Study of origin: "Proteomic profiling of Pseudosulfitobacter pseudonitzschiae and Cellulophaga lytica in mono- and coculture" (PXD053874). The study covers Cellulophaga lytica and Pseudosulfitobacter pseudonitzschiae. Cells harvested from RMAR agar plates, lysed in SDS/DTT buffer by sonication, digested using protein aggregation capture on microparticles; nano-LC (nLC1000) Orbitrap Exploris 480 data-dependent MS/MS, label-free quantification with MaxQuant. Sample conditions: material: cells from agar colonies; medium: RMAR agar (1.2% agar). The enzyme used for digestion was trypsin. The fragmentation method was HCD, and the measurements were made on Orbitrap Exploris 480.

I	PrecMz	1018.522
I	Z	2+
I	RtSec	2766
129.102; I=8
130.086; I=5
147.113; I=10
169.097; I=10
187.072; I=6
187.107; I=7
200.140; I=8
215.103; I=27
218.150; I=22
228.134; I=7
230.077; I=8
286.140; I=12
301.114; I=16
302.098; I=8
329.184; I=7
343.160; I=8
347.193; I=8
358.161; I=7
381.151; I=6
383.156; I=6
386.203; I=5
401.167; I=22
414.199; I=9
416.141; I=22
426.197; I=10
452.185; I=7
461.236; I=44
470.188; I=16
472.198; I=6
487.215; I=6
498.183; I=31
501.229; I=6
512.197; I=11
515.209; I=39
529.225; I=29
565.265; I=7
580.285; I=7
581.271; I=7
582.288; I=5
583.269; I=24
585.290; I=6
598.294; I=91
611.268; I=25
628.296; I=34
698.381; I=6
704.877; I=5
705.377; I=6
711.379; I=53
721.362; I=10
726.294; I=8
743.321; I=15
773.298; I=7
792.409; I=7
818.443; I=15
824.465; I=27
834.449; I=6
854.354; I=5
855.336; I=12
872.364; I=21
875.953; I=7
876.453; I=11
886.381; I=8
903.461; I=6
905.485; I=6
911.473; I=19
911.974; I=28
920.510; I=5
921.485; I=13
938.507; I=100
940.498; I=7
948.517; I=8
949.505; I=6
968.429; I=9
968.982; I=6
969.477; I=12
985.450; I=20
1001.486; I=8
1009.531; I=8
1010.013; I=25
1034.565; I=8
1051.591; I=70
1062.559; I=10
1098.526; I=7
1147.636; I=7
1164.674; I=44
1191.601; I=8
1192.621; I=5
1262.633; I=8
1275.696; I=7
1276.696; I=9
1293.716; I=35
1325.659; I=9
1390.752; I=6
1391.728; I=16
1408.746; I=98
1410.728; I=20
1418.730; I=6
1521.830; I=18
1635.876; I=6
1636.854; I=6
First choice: VDADNIDELINLLHNEAK
Reliability: 99%
Modified residues: none
Monoisotopic mass: 2035.0222 Da
Bond coverage: 17 of 17
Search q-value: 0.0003
Source protein: Electron transfer flavoprotein subunit beta (Celly_1955, F0RD76)
Precursor neutral mass: 2035.029 Da
Specificity: one end was not made by the enzyme
Fragment annotation: {"129.102": "y1-H2O", "130.086": "y1-NH3", "147.113": "y1", "187.072": "int DA", "187.107": "a2", "200.140": "y2-H2O", "215.103": "b2", "218.150": "y2", "228.134": "int NI", "230.077": "int DN", "286.140": "b3", "301.114": "int ADN", "302.098": "int DAD", "329.184": "y3-H2O", "343.160": "int DNI", "347.193": "y3", "358.161": "int IDE", "381.151": "int HNE", "383.156": "b4-H2O", "401.167": "b4", "414.199": "int ADNI", "416.141": "int DADN", "461.236": "y4", "487.215": "a5", "498.183": "b5-NH3", "515.209": "b5", "580.285": "y5-H2O", "581.271": "y5-NH3", "598.294": "y5", "611.268": "b6-NH3", "628.296": "b6", "704.877": "y12(2+)", "705.377": "y12(2+)+i", "711.379": "y6", "726.294": "b7-NH3", "743.321": "b7", "818.443": "y14(2+)", "824.465": "y7", "854.354": "b8-H2O", "855.336": "b8-NH3", "872.364": "b8", "875.953": "y15(2+)", "876.453": "y15(2+)+i", "911.473": "y16(2+)", "911.974": "y16(2+)+i", "921.485": "y8-NH3", "938.507": "y8", "968.429": "b9-NH3", "968.982": "y17(2+)", "969.477": "y17(2+)+i", "985.450": "b9", "1010.013": "parent-NH3(2+)", "1034.565": "y9-NH3", "1051.591": "y9", "1098.526": "b10", "1164.674": "y10", "1275.696": "y11-H2O", "1276.696": "y11-NH3", "1293.716": "y11", "1325.659": "b12", "1391.728": "y12-NH3", "1408.746": "y12", "1521.830": "y13", "1635.876": "y14"}